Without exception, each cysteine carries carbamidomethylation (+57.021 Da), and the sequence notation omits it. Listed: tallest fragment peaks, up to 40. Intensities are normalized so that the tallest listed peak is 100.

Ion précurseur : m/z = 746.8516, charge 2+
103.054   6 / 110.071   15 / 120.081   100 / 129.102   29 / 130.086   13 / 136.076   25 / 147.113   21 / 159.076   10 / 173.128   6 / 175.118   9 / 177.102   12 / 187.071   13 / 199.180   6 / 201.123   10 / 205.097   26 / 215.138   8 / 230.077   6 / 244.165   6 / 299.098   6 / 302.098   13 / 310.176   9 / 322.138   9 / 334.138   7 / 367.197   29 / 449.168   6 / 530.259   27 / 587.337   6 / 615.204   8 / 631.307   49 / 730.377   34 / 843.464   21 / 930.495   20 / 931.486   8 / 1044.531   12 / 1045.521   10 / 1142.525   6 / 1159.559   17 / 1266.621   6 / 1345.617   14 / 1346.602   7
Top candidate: FGEDNSLVTYGYK
Assignment confidence: 99%
Formula: C68H97N15O23; Monoisotopic mass: 1491.6882 Da; Precursor mass error: +0.3 ppm; Matched intensity: 85%; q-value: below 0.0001; Taxon: Mytilus edulis; Precursor neutral mass: 1491.689 Da; Order not shown by the fragments: none
Fragment matches:
103.054   6 unassigned / 110.071   15 unassigned / 120.081   100 imm. F / 129.102   29 y1-H2O / 130.086   13 y1-NH3 / 136.076   25 imm. Y / 147.113   21 y1 / 159.076   10 int. GE-CO / 173.128   6 int. SL-CO / 175.118   9 unassigned / 177.102   12 a2 / 187.071   13 int. GE / 199.180   6 unassigned / 201.123   10 int. SL / 205.097   26 b2 / 215.138   8 unassigned / 230.077   6 int. DN / 244.165   6 unassigned / 299.098   6 unassigned / 302.098   13 int. GED / 310.176   9 y2 / 322.138   9 int. TYG / 334.138   7 b3 / 367.197   29 y3 / 449.168   6 b4 / 530.259   27 y4 / 587.337   6 unassigned / 615.204   8 unassigned / 631.307   49 y5 / 730.377   34 y6 / 843.464   21 y7 / 930.495   20 y8 / 931.486   8 unassigned / 1044.531   12 y9 / 1045.521   10 unassigned / 1142.525   6 y10-NH3 / 1159.559   17 y10 / 1266.621   6 unassigned / 1345.617   14 y12 / 1346.602   7 b12

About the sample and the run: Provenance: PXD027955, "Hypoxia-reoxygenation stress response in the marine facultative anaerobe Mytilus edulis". The sample derives from Mytilus edulis. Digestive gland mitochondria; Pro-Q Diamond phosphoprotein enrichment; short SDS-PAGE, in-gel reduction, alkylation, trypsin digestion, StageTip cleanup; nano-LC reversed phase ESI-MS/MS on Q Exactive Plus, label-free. Sample details: material: digestive gland mitochondria; extract: phosphoprotein enrichment; treatment: hypoxia-reoxygenation (10 min anoxia, 15 min reoxygenation). The digesting enzyme was trypsin.